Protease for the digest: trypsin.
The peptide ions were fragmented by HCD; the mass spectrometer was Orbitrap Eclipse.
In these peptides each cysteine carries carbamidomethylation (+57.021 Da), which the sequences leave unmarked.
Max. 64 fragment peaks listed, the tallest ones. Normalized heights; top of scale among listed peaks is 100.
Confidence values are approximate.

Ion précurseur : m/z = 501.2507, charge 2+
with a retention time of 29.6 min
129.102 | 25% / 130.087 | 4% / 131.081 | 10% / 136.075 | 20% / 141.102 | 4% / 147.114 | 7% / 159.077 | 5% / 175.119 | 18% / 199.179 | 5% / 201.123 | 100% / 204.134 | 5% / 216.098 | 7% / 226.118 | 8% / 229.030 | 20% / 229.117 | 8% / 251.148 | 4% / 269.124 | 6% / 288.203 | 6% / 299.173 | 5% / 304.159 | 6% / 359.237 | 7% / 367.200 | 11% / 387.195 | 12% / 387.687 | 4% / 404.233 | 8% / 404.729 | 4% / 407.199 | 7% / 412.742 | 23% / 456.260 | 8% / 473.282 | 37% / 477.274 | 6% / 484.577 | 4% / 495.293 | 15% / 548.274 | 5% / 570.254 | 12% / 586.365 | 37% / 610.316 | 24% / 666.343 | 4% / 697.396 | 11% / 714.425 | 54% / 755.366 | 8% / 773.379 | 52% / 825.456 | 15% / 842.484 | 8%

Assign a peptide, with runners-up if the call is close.
  DIYDKYGK 99%

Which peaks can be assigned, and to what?
y1-H2O	129.102
y1-NH3	130.087
Y immonium	136.075
y1	147.114
a2	201.123
y2	204.134
b2	229.117
y3	367.200
y6^2	387.195
y4	495.293
int(YDKY)	570.254
y5	610.316
y6-H2O	755.366
y6	773.379

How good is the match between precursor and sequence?
Theory gives m/z 501.2506; the error is then +0.3 ppm.

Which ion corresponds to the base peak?
mz=201.123; ion=a2; description=the first 2 residues (DI), charge 1+, minus CO